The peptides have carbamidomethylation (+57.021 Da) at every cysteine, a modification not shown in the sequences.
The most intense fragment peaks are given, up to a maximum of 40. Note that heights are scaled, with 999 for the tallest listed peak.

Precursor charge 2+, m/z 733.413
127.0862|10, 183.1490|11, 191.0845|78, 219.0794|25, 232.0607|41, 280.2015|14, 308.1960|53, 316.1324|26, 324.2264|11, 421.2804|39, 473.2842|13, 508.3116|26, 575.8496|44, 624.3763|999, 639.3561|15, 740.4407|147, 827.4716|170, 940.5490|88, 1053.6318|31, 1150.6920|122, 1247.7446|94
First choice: M(ox)APPLLSPGLGLQR
Reliability: 0.99
Lower-ranked matches: n/a
Modified residues: oxidation on M1
Molecular formula: C65H112N18O18S
Matched intensity: 96%
Species: Homo sapiens
Neutral mass: 1464.811 Da
Ions assigned: 473.2842 -> y4, 740.4407 -> y7, 827.4716 -> y8, 940.5490 -> y9, 1053.6318 -> y10, 1150.6920 -> y11, 575.8496 -> y11++, 1247.7446 -> y12, 624.3763 -> y12++, 219.0794 -> b2, 316.1324 -> b3, 639.3561 -> b6, 191.0845 -> a2, 308.1960 -> internal-PPL, 324.2264 -> internal-PLL, 421.2804 -> internal-PPLL, 508.3116 -> internal-PPLLS

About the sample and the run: The sample material stems from Homo sapiens. Proteins were cut into peptides with trypsin. Method used for fragmentation: HCD.